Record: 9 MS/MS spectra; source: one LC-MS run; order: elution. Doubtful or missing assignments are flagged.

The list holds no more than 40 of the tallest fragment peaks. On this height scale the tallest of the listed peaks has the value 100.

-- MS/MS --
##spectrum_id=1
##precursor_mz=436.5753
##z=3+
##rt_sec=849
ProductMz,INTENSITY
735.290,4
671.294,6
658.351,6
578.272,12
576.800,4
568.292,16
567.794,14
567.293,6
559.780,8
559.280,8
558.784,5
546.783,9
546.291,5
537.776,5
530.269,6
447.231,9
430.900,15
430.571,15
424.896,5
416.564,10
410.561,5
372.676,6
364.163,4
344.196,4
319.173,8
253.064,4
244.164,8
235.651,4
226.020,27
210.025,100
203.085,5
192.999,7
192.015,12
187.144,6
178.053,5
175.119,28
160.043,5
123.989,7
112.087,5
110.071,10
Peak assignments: none made
ID: unassigned
Neutral mass: 1306.704 Da

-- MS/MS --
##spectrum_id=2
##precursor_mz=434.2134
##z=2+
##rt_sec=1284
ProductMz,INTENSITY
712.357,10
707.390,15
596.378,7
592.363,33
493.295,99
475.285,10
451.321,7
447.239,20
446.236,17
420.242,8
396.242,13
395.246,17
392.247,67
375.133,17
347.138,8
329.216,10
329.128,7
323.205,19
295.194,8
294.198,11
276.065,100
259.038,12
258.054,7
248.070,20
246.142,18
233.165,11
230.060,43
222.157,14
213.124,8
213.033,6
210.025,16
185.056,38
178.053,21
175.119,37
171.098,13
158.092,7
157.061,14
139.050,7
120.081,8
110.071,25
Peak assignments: none made
ID: unassigned
Neutral mass: 866.412 Da

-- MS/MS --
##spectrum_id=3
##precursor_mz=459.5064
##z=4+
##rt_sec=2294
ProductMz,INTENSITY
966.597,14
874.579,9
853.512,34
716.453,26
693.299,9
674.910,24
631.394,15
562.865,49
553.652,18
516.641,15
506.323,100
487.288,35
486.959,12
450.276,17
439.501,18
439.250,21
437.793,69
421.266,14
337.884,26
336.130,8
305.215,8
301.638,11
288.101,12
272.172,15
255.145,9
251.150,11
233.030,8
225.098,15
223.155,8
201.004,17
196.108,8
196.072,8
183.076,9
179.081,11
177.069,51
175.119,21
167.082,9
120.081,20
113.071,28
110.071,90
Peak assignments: none made
ID: no peptide assigned
Neutral mass: 1833.996 Da

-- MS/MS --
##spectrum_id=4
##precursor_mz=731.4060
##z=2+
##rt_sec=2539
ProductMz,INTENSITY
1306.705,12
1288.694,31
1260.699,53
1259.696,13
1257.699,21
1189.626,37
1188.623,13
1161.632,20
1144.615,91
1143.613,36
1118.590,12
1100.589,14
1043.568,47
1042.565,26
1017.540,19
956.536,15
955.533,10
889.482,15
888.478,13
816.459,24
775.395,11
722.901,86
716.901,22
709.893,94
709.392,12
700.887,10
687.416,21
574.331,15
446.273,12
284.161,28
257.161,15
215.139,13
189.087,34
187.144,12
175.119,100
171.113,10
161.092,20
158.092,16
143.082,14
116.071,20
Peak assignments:
175.119,y1
722.901,p-NH3 2+
158.092,y1-NH3
956.536,y8
257.161,y2-NH3
1188.623,b8
446.273,y4
ID: (tmtpro)-SNLAYYTAVR (prob. 0.70)
Neutral mass: 1460.797 Da

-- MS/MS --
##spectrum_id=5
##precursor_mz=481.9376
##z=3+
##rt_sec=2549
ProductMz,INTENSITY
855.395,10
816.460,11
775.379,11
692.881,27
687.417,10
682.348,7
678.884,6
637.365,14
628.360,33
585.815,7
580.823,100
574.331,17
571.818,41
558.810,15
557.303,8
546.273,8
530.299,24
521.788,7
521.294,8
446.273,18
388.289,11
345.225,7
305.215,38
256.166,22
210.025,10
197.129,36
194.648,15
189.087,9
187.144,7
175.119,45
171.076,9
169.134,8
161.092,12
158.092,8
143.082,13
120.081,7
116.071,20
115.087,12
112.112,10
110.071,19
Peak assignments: none made
ID: none found
Neutral mass: 1442.791 Da

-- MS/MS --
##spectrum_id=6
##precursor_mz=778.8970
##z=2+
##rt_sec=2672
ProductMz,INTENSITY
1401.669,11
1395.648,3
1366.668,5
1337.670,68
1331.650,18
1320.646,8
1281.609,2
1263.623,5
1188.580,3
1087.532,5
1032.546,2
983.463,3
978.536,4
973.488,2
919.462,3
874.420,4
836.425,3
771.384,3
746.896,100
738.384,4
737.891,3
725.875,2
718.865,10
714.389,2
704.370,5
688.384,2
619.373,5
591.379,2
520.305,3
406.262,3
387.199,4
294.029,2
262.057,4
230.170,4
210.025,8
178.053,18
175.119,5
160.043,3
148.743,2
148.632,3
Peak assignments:
746.896,p-CH4SO 2+
1087.532,y10-CH4SO
1263.623,b9-H2O
175.119,y1
619.373,b3
874.420,y8-CH4SO
836.425,b5
919.462,b6-CH4SO
520.305,b2
406.262,b1
983.463,b6
973.488,y9-CH4SO
714.389,y7-CH4SO
591.379,a3
1032.546,b7-CH4SO
ID: (tmtpro)-TNVC(cam)GM(ox)IQGTR (prob. 0.90)
Precursor error: +1.5 ppm; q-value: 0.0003; Neutral mass: 1555.779 Da

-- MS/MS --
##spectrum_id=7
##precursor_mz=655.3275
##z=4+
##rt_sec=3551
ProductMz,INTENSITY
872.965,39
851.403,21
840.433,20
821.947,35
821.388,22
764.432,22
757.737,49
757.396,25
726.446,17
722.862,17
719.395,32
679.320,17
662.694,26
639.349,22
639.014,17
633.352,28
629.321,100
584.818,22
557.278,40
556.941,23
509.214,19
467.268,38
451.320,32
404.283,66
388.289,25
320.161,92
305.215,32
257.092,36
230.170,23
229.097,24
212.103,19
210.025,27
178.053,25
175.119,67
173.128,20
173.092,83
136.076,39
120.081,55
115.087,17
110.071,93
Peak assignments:
175.119,y1
557.278,b11 3+ isotope
136.076,Y immonium
305.215,whole tag
556.941,b11 3+
851.403,y8
509.214,y4
ID: (tmtpro)-ARDENYRALC(cam)DVGTAISC(cam)SR (prob. 0.50)
Neutral mass: 2617.281 Da

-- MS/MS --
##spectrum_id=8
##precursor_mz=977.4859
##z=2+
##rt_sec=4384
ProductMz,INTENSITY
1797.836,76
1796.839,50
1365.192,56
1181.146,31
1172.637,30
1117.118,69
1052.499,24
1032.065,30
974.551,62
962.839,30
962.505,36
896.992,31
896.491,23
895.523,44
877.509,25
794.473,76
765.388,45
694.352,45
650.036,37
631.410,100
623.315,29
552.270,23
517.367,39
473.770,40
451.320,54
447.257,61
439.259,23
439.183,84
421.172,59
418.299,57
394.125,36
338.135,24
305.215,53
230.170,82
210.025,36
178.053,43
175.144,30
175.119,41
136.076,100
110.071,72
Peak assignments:
305.215,whole tag
175.119,y1
ID: (tmtpro)-QGQGSGQMLWEC(cam)LR (prob. 0.60)
Neutral mass: 1952.957 Da

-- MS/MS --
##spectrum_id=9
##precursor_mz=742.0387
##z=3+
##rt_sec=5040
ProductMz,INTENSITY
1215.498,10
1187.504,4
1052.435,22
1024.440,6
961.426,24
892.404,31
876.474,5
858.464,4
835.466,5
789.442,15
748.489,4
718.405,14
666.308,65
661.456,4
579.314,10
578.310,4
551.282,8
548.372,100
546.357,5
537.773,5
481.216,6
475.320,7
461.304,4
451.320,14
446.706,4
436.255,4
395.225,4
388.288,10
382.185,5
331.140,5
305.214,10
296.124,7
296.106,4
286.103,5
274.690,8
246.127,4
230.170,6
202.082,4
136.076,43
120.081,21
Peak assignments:
548.372,y2
666.308,b3
136.076,Y immonium
892.404,b5
1052.435,b6
120.081,F immonium
451.320,y1
1215.498,b7
305.214,whole tag
274.690,y2 2+
551.282,b2
1024.440,a6
748.489,y4
661.456,y3
202.082,internal NS
1187.504,a7
436.255,b1
ID: (tmtpro)-MDDPEC(cam)YFNSLPK(tmtpro) (prob. 0.99)
Precursor error: +4.7 ppm; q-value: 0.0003; Neutral mass: 2223.094 Da

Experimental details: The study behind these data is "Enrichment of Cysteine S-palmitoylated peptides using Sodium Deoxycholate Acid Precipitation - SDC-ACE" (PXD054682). The study covers Acyrthosiphon pisum and Mus musculus. Conditions of this sample: material: tissue membrane protein fraction (pooled TMT mix of six tissues); tmt channels: kidney, heart, brain, liver, brown adipose tissue, white adipose tissue (2 replicates each), tissue mixture; extract: SDC-ACE enriched de-palmitoylated peptides; method: TMTpro labelling, high pH RP fractionation, Orbitrap Exploris 480, HCD; fraction: high pH fraction 05. Enzyme: trypsin. The method of fragmentation was HCD.